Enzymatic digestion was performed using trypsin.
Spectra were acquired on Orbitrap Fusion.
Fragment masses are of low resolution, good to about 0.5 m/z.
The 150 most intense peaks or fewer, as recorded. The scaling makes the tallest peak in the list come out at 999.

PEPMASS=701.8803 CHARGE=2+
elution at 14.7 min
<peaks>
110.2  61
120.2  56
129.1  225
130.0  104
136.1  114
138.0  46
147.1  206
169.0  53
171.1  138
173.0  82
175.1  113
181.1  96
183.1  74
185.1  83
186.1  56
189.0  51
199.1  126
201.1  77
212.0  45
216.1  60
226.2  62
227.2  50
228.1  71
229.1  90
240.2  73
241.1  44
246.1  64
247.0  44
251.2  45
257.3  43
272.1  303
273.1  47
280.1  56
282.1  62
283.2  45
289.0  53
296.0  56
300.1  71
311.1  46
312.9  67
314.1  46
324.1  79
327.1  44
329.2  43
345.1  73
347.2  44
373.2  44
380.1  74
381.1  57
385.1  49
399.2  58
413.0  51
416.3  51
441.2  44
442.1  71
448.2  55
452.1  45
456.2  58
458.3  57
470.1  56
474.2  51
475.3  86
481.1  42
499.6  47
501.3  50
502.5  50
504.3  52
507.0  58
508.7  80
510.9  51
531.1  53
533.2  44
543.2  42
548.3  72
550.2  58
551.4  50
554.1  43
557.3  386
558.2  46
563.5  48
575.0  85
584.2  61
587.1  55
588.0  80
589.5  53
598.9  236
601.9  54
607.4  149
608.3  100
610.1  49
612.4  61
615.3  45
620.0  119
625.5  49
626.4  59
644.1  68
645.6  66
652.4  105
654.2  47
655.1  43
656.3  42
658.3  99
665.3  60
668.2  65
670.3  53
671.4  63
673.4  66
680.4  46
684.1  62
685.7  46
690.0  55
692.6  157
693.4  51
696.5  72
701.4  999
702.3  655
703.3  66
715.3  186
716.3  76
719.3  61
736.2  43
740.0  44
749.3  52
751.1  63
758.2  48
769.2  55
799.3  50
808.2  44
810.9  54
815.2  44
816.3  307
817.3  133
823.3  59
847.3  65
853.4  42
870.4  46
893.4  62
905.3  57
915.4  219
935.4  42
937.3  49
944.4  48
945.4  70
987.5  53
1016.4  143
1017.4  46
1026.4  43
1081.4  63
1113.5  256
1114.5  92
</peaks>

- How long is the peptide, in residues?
  14 residues long.

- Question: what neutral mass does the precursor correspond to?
  Take the m/z, subtract 1.00728, multiply what remains by 2, and you get 1401.746 Da.

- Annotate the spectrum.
  147.1 = y1; 246.1 = y2; 345.1 = y3; 658.3 = y6; 715.3 = y7; 816.3 = y8; 915.4 = y9; 1016.4 = y10; 1113.5 = y11; 557.3 = y11^2; 189.0 = b2; 228.1 = y2-H2O; 229.1 = y2-NH3; 399.2 = y4-NH3; 470.1 = b5-H2O; 670.3 = b7-H2O; 692.6 = precursor-H2O^2; 716.3 = y7 M+1; 817.3 = y8 M+1; 1017.4 = y10 M+1; 1114.5 = y11 M+1

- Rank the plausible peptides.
  TSTPTVTGQNAVVK - 99%

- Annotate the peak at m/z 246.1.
  m/z 246.1, ion y2, the last 2 residues (VK), charge 1+.

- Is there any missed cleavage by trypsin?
  No missed sites.

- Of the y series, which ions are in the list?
  y1, y2, y3, y6, y7, y8, y9, y10 and y11.

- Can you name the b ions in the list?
  b2.